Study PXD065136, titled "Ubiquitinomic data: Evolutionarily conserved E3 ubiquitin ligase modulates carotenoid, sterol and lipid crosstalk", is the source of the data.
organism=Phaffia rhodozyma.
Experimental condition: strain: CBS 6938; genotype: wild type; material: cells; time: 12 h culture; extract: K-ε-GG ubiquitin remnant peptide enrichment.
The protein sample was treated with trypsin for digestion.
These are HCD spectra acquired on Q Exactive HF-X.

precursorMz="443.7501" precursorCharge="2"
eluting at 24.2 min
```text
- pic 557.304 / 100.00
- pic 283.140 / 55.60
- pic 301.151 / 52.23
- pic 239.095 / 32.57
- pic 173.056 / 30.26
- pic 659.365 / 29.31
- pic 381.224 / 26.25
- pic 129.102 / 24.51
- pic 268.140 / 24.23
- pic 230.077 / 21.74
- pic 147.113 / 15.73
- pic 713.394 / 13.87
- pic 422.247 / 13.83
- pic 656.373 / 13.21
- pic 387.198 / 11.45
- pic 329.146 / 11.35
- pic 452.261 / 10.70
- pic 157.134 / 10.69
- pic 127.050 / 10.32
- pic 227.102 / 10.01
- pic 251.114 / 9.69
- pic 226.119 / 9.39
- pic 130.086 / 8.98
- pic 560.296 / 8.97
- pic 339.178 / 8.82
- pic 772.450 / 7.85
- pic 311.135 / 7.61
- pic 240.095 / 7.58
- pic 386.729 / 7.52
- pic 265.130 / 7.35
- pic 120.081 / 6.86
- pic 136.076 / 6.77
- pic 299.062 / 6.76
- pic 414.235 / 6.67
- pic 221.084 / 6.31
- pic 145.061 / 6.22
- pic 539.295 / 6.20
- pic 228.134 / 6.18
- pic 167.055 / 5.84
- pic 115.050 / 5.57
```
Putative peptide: (carb)-AIVRPC(cam)K - toss-up, 40%
Neutral mass: 885.486 Da
Identified fragments: y_1+ (147.113), y_4+ (560.296), y_5+ (659.365), y_6+ (772.450), y_6++ (386.729), b_1+ (115.050), b_2+ (228.134), y_1-H2O+ (129.102), y_1-NH3+ (130.086)